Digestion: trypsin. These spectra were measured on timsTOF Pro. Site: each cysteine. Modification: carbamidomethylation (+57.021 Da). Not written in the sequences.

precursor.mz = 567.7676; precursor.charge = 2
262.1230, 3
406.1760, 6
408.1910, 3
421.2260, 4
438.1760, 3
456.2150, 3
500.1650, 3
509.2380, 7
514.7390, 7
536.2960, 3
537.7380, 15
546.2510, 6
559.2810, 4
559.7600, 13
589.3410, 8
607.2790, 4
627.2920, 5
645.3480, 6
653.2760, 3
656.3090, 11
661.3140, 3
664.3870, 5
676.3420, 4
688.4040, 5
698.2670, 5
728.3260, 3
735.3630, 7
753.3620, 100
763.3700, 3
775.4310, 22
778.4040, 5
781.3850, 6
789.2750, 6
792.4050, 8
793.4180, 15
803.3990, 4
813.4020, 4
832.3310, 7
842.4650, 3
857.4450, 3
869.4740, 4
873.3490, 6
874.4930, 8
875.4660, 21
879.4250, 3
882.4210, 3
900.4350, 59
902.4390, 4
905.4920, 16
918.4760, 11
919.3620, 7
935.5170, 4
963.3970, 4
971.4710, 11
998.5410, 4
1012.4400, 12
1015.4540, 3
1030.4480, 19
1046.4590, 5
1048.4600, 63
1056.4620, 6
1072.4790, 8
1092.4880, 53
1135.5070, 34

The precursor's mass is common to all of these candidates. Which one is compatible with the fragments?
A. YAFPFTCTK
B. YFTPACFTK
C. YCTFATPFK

Candidate A. b and y ions that find a matching peak: 6 for A, 2 for B and 1 for C.

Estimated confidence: almost certain
Fragment ions: [(408.1910, "y3"), (509.2380, "y4"), (656.3090, "y5"), (735.3630, "y6-H2O"), (753.3620, "y6"), (882.4210, "y7-H2O"), (900.4350, "y7"), (971.4710, "y8")]